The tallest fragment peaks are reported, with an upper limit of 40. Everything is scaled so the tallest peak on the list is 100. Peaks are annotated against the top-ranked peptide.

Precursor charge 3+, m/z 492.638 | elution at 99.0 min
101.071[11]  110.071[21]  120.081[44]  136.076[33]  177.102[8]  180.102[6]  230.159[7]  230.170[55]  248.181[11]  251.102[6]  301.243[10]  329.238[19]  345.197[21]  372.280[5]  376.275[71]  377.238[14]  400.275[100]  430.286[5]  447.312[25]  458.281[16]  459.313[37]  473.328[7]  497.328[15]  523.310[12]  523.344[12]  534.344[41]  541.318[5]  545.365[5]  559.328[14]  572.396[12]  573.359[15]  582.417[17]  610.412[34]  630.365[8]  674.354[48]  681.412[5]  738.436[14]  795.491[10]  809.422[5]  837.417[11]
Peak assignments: 376.275 [y1], 447.312 [y2], 534.344 [y3], 681.412 [y4], 738.436 [y5], 329.238 [b1], 400.275 [b2], 497.328 [b3], 610.412 [b4], 795.491 [b6], 430.286 [y2-NH3], 301.243 [a1], 372.280 [a2], 582.417 [a4], 101.071 [immonium Q], 120.081 [immonium F], 230.170 [tag ion]
Peptide call: [+229.1629]-VAPIQGFSAK[+229.1629]
How sure: near certain, 99%
Other possibilities: none in contention
Molecular formula: C63[13C]8H116N14[15N]2O17
Calculated monoisotopic mass: 1474.8913 Da
Explained intensity: 59%
Backbone bonds with an ion: 9 of 9
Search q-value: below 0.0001
Protein match: Cytochrome c oxidase subunit 4 (COX4I1, A0A5G2QPD2)
Protein positions: 184-193
Organism: Sus scrofa
Neutral mass: 1474.892 Da

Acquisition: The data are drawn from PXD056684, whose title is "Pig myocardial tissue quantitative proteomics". The origin of the sample is Sus scrofa domesticus. Sample conditions: strain: Large White; material: myocardial tissue. Peptides were produced with trypsin as the protease. Setup: Orbitrap Fusion, HCD.